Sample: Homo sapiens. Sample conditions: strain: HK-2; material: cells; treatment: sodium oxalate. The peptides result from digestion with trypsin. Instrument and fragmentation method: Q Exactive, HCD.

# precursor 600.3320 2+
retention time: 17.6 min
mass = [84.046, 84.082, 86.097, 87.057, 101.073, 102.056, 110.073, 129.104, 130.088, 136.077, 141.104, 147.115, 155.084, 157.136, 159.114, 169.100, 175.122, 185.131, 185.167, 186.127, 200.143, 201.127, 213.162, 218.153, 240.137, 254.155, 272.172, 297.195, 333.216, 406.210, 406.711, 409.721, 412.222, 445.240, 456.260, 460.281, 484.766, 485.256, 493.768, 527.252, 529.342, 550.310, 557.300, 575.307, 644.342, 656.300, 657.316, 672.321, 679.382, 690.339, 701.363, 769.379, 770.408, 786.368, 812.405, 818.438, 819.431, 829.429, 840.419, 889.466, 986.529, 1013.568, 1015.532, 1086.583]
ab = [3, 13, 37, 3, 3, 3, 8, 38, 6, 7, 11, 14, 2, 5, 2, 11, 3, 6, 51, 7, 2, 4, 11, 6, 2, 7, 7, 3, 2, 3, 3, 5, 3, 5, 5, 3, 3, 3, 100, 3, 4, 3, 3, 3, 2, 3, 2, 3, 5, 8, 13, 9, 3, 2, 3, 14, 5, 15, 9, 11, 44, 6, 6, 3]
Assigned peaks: y1 +R at 175.122, y2 +P at 272.172, y4 +PS at 456.260, y5 +T at 557.300, y6 +S at 644.342, y7 +G at 701.363, y8 +Q at 829.429, y10 +SV at 1015.532, y11 +A at 1086.583, b2 +IA at 185.131, y8-NH3 at 812.405, y8-H2O(2+) at 406.210, b3-H2O at 254.155, a2 at 157.136, immonium Q-NH3 at 84.046, immonium L/I at 86.097, immonium Q at 101.073, y8-H2O(2+)+i at 406.711
Candidate: IASVQGSTPSPR
Probability: 0.99
Backbone bonds with an ion: 9 of 11 | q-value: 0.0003 | From protein: E3 SUMO-protein ligase RanBP2 (RANBP2, P49792)